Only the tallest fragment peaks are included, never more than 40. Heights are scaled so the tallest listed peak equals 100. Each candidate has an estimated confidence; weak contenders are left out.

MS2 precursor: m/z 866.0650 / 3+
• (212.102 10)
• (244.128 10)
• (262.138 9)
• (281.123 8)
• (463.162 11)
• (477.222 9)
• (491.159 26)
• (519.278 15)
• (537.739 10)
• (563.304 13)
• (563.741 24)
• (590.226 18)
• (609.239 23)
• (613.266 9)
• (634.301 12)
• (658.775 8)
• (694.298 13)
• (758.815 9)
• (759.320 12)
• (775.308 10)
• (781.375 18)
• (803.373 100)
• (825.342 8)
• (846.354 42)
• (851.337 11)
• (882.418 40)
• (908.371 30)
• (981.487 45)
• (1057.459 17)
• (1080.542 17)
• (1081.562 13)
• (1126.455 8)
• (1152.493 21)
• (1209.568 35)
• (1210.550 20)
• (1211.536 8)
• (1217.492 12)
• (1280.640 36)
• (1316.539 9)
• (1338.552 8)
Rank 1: YINHSC(cam)APNC(cam)VAEVVTFDKEDK
P(correct): 0.99
Modifications: carbamidomethylation on C6 and carbamidomethylation on C10; Calculated monoisotopic mass: 2595.1734 Da; Intensity explained: 48%; Bonds covered: 13 of 21; From protein: Histone-lysine N-methyltransferase 2D (KMT2D, O14686); Protein's organism: Homo sapiens; Observed mass: 2595.173 Da; Residues the ladder does not order: Y1-C6, P8-N9, K19-E20, D21-K22
Marked peaks:
• (212.102 10) internal PN
• (244.128 10) y2-H2O
• (262.138 9) y2
• (281.123 8) ?
• (463.162 11) ?
• (477.222 9) ?
• (491.159 26) ?
• (519.278 15) y4
• (537.739 10) ?
• (563.304 13) ?
• (563.741 24) ?
• (590.226 18) ?
• (609.239 23) b10^2+
• (613.266 9) ?
• (634.301 12) y5
• (658.775 8) b11^2+
• (694.298 13) b12^2+
• (758.815 9) b13^2+
• (759.320 12) b13^2+ isotope
• (775.308 10) b6
• (781.375 18) y6
• (803.373 100) ?
• (825.342 8) ?
• (846.354 42) b7
• (851.337 11) ?
• (882.418 40) y7
• (908.371 30) ?
• (981.487 45) y8
• (1057.459 17) b9
• (1080.542 17) y9
• (1081.562 13) ?
• (1126.455 8) ?
• (1152.493 21) ?
• (1209.568 35) ?
• (1210.550 20) ?
• (1211.536 8) ?
• (1217.492 12) b10
• (1280.640 36) y11
• (1316.539 9) b11
• (1338.552 8) ?

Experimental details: The sample material stems from Homo sapiens. Conditions of this sample: strain: K562; treatment: none (nuclear proteome); extract: nuclear extract, FASP digest; method: label-free, SAX fractionation; fraction: SAX pH 5. Proteins were cut into peptides with trypsin. Ion dissociation was performed by HCD.